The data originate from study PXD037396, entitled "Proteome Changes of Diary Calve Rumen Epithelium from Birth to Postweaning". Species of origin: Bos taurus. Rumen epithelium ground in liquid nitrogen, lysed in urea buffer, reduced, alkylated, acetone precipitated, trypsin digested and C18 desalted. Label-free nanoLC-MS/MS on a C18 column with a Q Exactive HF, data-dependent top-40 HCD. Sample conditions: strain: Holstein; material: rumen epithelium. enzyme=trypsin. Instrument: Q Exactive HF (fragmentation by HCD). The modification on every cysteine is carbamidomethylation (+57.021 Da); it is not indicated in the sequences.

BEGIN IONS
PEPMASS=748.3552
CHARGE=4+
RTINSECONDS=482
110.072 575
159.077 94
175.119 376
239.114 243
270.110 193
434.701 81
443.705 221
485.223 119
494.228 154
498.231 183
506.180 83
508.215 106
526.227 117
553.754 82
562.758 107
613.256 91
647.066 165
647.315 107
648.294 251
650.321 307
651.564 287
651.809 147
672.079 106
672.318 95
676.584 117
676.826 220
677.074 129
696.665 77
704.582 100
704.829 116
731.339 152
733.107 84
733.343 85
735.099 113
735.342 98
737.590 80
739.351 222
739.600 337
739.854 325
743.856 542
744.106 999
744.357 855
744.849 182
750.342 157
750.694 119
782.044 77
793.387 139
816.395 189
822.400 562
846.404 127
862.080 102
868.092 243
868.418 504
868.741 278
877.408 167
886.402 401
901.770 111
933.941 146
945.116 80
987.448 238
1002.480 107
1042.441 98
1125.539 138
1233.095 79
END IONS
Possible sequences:
1. GTETHSQTAETRPQTQIHTHTTEQDR (99%)
Chemical formula: C120H192N42O48
Mass error: +1.4 ppm
Bond coverage: 14 of 25
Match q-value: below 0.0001
From protein: Cornulin (CRNN, A0A3Q1M0A1)
Protein's organism: Bos taurus
Observed mass: 2989.392 Da
Residues the ladder does not order: G1-T2, T8-E10, T11-R12, P13-Q16, H20-T21, T22-D25
Fragment ions: y1 175.119 | y5 648.294 | y7 886.402 | y7++ 443.705 | y8 987.448 | y8++ 494.228 | y9++ 562.758 | y14++ 846.404 | y16+++ 650.321 | y19++ 1125.539 | y19+++ 750.694 | y20+++ 793.387 | y21++ 1233.095 | y21+++ 822.400 | y22+++ 868.092 | y23+++ 901.770 | b2 159.077 | b5 526.227 | b6 613.256 | b10 1042.441 | b16++ 877.408 | b17++ 933.941 | b18++ 1002.480 | y6-H2O 731.339 | y7-H2O++ 434.701 | y8-H2O++ 485.223 | y9-H2O++ 553.754 | b3-H2O 270.110 | b5-H2O 508.215 | a5 498.231 | precursor-H2O++++ 743.856 | precursor-NH3++++ 744.106 | int TH 239.114 | imm(H) 110.072 | precursor-NH3++++ iso1 744.357